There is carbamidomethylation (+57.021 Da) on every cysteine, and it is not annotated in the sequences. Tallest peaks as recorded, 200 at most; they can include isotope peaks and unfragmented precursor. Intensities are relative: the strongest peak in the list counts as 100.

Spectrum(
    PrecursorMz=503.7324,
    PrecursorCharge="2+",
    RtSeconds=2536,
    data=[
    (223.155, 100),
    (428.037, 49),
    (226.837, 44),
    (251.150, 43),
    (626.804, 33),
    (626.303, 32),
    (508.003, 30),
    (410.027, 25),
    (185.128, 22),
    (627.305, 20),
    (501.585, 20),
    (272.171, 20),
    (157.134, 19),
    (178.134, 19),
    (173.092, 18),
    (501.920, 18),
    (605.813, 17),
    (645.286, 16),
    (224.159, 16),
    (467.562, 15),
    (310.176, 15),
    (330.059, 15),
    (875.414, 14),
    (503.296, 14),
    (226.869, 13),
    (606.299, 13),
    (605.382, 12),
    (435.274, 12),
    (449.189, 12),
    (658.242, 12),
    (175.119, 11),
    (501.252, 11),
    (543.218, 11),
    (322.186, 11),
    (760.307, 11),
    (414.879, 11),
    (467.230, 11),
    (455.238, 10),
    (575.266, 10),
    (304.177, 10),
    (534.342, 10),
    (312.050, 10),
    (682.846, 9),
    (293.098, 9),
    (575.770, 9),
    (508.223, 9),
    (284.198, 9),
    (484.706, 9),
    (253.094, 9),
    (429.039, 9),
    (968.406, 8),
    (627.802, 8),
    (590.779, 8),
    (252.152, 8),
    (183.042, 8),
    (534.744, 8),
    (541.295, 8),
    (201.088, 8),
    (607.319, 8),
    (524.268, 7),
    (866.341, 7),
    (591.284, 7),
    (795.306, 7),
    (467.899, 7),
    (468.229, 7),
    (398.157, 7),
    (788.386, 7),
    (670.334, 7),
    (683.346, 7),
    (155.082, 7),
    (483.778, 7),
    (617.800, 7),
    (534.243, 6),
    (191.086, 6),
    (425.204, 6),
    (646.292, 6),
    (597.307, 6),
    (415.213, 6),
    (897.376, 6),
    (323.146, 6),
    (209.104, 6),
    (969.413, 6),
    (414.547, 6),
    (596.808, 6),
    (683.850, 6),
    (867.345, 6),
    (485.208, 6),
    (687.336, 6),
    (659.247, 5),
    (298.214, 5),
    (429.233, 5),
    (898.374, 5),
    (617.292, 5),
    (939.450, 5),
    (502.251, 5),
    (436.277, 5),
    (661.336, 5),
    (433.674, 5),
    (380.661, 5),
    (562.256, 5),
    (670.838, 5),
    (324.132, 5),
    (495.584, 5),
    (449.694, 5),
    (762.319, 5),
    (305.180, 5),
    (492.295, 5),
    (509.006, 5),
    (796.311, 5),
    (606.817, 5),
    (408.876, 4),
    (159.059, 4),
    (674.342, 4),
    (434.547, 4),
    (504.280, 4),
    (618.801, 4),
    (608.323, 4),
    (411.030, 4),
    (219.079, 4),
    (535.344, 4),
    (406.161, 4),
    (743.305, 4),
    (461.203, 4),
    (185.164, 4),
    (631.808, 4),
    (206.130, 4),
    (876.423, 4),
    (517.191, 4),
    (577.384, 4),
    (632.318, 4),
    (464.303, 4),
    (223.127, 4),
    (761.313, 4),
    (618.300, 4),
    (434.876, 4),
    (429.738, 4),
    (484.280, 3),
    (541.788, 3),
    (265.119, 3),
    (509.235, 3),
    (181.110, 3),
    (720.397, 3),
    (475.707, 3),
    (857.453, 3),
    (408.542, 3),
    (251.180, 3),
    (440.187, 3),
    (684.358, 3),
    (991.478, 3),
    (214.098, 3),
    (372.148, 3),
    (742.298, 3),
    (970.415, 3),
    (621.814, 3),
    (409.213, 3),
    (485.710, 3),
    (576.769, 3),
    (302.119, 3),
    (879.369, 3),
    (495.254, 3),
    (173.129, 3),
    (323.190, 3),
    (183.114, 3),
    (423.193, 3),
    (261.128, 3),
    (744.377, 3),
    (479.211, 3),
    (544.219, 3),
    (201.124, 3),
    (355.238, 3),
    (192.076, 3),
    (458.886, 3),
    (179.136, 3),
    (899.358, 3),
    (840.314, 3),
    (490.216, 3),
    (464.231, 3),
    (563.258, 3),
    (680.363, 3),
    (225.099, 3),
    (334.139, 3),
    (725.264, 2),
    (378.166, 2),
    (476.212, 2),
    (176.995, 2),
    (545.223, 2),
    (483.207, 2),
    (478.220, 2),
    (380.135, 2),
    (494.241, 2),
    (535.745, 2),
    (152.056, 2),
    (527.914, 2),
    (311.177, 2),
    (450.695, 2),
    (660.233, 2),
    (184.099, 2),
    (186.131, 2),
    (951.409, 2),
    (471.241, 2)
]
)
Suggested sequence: MSTYVDYK
Certainty: 0.90
Elemental formula: C45H67N9O15S; Calculated monoisotopic mass: 1005.4477 Da; Intensity explained: 5%; Cleavage: one end was not made by the enzyme
Fragment annotation:
310.176 y2 +YK
425.204 y3 +D
524.268 y4 +V
687.336 y5 +Y
788.386 y6 +T
875.414 y7 +S
219.079 b2 +MS
302.119 b3-H2O
191.086 a2
311.177 y2 isotope
876.423 y7 isotope

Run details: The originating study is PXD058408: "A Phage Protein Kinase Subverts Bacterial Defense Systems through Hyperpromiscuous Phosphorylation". Origin (species): Escherichia coli. Digestion protease: trypsin. Dissociation method: HCD.